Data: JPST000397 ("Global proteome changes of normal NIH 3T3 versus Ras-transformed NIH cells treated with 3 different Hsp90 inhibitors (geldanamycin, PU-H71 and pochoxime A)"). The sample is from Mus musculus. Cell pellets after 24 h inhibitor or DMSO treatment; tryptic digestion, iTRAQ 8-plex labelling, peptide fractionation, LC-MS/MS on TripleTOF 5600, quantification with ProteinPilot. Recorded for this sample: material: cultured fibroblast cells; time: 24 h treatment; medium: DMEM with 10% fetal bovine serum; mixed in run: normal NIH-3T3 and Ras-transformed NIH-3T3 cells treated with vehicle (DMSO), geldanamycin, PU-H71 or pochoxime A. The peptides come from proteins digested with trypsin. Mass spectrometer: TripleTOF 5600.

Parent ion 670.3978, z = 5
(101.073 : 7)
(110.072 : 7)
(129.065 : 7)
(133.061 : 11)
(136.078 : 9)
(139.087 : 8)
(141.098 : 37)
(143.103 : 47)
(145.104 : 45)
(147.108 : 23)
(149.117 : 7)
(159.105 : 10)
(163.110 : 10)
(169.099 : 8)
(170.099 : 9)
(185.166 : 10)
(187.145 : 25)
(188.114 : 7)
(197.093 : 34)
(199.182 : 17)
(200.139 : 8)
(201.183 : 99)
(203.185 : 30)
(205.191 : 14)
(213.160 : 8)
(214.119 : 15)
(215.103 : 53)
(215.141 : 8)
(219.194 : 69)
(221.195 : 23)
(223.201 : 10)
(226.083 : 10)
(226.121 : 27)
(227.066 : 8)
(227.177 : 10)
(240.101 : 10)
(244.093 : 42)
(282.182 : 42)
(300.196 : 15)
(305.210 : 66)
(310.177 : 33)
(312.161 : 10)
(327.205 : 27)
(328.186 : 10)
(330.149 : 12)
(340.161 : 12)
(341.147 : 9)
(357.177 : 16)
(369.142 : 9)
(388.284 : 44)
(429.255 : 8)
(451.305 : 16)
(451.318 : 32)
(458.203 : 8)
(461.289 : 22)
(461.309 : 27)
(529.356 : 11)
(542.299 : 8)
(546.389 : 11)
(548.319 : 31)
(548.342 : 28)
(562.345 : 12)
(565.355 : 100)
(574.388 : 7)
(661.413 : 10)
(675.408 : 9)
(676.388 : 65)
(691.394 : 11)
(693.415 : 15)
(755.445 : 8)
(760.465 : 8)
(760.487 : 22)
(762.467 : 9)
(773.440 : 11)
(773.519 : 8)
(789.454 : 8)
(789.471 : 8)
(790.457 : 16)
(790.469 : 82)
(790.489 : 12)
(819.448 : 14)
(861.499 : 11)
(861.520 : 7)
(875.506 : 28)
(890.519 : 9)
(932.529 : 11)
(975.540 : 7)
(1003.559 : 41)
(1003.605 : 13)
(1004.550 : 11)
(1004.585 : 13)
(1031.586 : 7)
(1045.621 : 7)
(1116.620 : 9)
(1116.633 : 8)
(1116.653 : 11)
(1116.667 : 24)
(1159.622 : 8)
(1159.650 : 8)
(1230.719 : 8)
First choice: (+42.01)-ATLK(+304.21)DQLIVNLLK(+304.21)EEQAPQNK(+304.21) (0.99)
Elemental formula: C128[13C]21H255N38[15N]3O44 | Calculated monoisotopic mass: 3346.9592 Da | Precursor error: -2.0 ppm | Bonds covered: 11 of 20 | Source protein: L-lactate dehydrogenase A chain (Ldha, P06151) | Position in protein: 2-22 | Species: Mus musculus | Observed mass: 3346.953 Da | Order taken from the database: A1-T2, I8-Q16
Explained peaks: 197.093 b2-H2O, 215.103 b2, 300.196 a3, 305.210 cleaved tag, 310.177 b3-H2O, 328.186 b3, 340.161 PQN internal, 357.177 DQL internal, 429.255 b5-H2O++, 451.318 y1, 548.342 y2-NH3, 565.355 y2, 661.413 LK(+304.21)D internal, 675.408 y3-H2O, 676.388 y3-NH3, 691.394 K(+304.21)EE internal, 693.415 y3, 760.487 b4, 762.467 TLK(+304.21)D internal, 773.440 y4-NH3, 773.519 NLLK(+304.21) internal, 789.471 LK(+304.21)DQ internal, 790.469 y4, 819.448 K(+304.21)EEQ internal, 861.520 y5, 875.506 b5, 1003.559 b6, 1116.653 b7, 1116.667 y14++